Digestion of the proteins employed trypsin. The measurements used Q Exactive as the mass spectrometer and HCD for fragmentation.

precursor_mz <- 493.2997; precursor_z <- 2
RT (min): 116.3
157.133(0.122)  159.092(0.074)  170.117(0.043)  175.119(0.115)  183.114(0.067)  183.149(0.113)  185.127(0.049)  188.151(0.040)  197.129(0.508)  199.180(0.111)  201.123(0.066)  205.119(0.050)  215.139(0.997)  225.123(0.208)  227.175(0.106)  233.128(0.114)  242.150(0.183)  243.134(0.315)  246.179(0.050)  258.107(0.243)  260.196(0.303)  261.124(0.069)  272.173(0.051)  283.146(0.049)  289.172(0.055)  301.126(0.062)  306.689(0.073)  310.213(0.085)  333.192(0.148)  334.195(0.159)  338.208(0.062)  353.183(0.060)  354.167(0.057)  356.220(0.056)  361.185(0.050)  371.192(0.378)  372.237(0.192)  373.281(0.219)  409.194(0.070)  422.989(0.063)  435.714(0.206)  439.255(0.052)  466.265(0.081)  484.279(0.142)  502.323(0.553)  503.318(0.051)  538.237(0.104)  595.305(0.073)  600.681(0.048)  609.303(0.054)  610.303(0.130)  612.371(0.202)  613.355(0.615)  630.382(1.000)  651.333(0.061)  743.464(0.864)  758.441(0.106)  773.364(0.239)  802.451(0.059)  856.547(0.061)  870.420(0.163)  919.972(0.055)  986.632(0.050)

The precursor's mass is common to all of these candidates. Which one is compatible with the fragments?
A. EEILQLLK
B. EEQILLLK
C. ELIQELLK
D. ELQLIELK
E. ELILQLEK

Option: C; peptide: ELIQELLK. Matched b and y fragment ions: 3 for A, 3 for B, 10 for C, 8 for D and 6 for E.

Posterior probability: 99%
Explained peaks: LI-CO internal = 199.180, a2+ = 215.139, b2-H2O+ = 225.123, LI internal = 227.175, IQ internal = 242.150, b2+ = 243.134, QE internal = 258.107, y2+ = 260.196, y5-H2O++ = 306.689, b3-H2O+ = 338.208, IQE-H2O internal = 353.183, b3+ = 356.220, IQE internal = 371.192, y6++ = 372.237, y3+ = 373.281, b4-H2O+ = 466.265, b4+ = 484.279, y4+ = 502.323, b5-H2O+ = 595.305, y5-H2O+ = 612.371, y5-NH3+ = 613.355, y5+ = 630.382, y6+ = 743.464, y7+ = 856.547